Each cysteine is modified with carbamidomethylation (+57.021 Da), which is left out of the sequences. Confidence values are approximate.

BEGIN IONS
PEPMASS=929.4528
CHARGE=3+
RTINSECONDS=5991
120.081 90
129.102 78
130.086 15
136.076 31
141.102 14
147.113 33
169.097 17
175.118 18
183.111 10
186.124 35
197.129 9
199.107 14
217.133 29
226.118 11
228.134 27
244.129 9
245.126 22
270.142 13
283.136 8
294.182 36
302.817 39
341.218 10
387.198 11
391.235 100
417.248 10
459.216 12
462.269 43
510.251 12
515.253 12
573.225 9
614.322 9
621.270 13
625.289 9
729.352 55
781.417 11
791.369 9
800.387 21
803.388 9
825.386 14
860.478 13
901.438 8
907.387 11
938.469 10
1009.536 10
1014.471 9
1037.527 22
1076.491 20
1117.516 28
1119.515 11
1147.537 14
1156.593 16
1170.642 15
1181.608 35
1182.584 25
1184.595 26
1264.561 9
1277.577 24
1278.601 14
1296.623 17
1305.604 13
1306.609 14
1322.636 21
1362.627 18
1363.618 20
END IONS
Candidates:
#1 TREQVDAEFASAGKDPATMGYVAPFK (prob. 99%)
Calculated mass: 2785.3381 Da
Precursor mass error: -0.6 ppm
Bonds covered: 16 of 25
Measured neutral mass: 2785.337 Da
What each peak is: 147.113 y_1; 294.182 y_2; 391.235 y_3; 462.269 y_4; 781.417 y_7; 1181.608 y_11; 1296.623 y_12; 387.198 b_3; 515.253 b_4; 614.322 b_5; 729.352 b_6; 800.387 b_7; 1076.491 b_9; 1147.537 b_10; 1305.604 b_12; 1362.627 b_13; 803.388 b_15^2+; 129.102 y_1-H2O; 130.086 y_1-NH3; 1278.601 y_12-H2O; 141.102 int. PA-CO; 169.097 int. PA; 186.124 int. GK; 217.133 int. PF-CO; 228.134 int. QV; 244.129 int. KD; 245.126 int. PF; 270.142 int. PAT; 621.270 int. PATMGY; 120.081 F immonium; 136.076 Y immonium; 1306.609 b_12 isotope; 1363.618 b_13 isotope
Probably mixed in: RPENAQEIVFPTQCPICQSDIER [z=3] - 175.118 y_1; 417.248 y_3; 825.386 b_7; 907.387 y_7; 938.469 b_8

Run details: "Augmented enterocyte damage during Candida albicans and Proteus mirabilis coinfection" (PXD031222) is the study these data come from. Species listed for the study: Candida albicans and Proteus mirabilis HI4320. Experimental condition: strain: HI4320; medium: KBM cell culture medium; treatment: none (unconditioned medium); time: 5 h. Enzyme used for proteolysis: trypsin. The mass spectrometer was Q Exactive HF.